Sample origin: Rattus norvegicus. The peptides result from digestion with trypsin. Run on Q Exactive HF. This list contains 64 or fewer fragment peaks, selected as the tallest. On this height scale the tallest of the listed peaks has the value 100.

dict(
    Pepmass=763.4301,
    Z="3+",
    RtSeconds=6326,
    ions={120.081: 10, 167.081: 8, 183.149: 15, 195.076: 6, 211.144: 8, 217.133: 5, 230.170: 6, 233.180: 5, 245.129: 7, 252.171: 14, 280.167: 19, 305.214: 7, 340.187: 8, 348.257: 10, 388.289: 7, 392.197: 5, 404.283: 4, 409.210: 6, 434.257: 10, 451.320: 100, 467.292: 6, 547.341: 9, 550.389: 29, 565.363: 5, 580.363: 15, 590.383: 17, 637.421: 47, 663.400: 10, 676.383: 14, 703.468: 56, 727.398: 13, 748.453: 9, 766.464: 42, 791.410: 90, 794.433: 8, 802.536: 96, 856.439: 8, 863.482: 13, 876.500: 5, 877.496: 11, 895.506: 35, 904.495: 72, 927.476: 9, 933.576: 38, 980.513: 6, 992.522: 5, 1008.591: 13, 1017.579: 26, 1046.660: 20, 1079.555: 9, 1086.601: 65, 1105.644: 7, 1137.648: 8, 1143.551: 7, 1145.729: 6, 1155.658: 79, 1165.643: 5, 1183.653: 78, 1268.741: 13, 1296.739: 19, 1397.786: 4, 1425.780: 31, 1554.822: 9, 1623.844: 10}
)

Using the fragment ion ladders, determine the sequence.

For the precursor at m/z 763.4301 in charge state 3+, the neutral mass is 2287.268 Da.

y ladder as read from the C-terminus, with water plus a proton (19.018) as the base:
y1 451.320: +432.302 = K(+304.21)
y2 580.363: +129.043 = E
y3 727.398: +147.035 = M(+15.99)
y4 856.439: +129.041 = E
y5 927.476: +71.037 = A
y7 1143.551: +216.075 = a gap that may be D + T, or E + S (this step gives no order)
Gap from the last y ion to MH+: 1144.72 = an unread stretch

The b ions, taken from the N-terminus, build up from a proton (1.007):
b1 404.283: +403.276 = V with the terminal +304.21
b3 590.383: +186.100 = a gap that may be S + V (this step gives no order)
b4 703.468: +113.085 = L/I
b5 802.536: +99.068 = V
b6 933.576: +131.040 = M
b7 1046.660: +113.084 = L/I
b8 1145.729: +99.069 = V

Combined: (+304.21)-V[gap 186.100]LVMLV[gap 216.075]AEM(+15.99)EK(+304.21). These steps give only the mass of each gap. Mass does not tell L from I, so L stands for either.

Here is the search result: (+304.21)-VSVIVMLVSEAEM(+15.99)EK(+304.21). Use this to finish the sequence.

186.100: SV, 186.100 by calculation
216.075: SE, 216.075 by calculation
Peptide mass: 2287.266 Da (calculated).

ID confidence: 99%
Peak identities: cleaved tag (305.214); b1 (404.283); y1 (451.320); y2 (580.363); b3 (590.383); y3-CH4SO (663.400); b4 (703.468); y3 (727.398); b5 (802.536); y4 (856.439); y5-CH4SO (863.482); y5 (927.476); b6 (933.576); y6-CH4SO (992.522); b7 (1046.660); y7-CH4SO (1079.555); y7 (1143.551); b8 (1145.729)